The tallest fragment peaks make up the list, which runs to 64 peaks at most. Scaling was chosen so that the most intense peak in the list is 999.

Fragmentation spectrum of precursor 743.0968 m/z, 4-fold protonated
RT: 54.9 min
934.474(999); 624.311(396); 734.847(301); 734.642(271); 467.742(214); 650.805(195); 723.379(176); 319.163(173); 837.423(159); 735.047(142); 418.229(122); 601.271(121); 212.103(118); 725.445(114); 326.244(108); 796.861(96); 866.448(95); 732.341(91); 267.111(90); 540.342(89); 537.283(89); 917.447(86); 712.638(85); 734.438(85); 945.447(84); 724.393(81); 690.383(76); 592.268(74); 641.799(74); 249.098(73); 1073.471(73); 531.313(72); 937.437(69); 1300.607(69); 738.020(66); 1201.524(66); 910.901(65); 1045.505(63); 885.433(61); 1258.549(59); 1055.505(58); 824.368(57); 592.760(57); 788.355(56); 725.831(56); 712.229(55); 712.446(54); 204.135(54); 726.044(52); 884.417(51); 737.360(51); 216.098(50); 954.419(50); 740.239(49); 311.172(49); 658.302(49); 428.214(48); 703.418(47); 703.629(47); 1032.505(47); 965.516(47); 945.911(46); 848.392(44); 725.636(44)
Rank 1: EHANDQQHIQVYENGGSQPNVSSQFR
Assignment confidence: secure
Close rivals: none
Precursor mass error: +4.5 ppm
Cleavages seen: 13 of 25
Species: Homo sapiens
Order taken from the database: E1-H2, A3-I9, N14-G16, S23-R26
Peak labels: internal PN at 212.103, internal SQ at 216.098, b2-H2O at 249.098, b2 at 267.111, internal PNV at 311.172, y8 2+ at 467.742, y4 at 537.283, b10-H2O 2+ at 592.268, b10-NH3 2+ at 592.760, b10 2+ at 601.271, y5 at 624.311, b11-H2O 2+ at 641.799, b11 2+ at 650.805, y6 at 723.379, b12 2+ at 732.341, b13 2+ at 796.861, y7 at 837.423, b16 2+ at 910.901, y8-NH3 at 917.447, y8 at 934.474, b17-NH3 2+ at 945.911, b17 2+ at 954.419, y9-NH3 at 1045.505, b9 at 1073.471, b10 at 1201.524, b11 at 1300.607

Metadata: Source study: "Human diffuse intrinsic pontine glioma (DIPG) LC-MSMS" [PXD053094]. Species of origin: Homo sapiens. Recorded for this sample: material: anti-Flag immunoprecipitate from whole-cell lysate; extract: Flag affinity pull-down, SDS-PAGE gel bands. Peptides were generated by digestion with trypsin. Instrument = Q Exactive HF; fragmentation = HCD.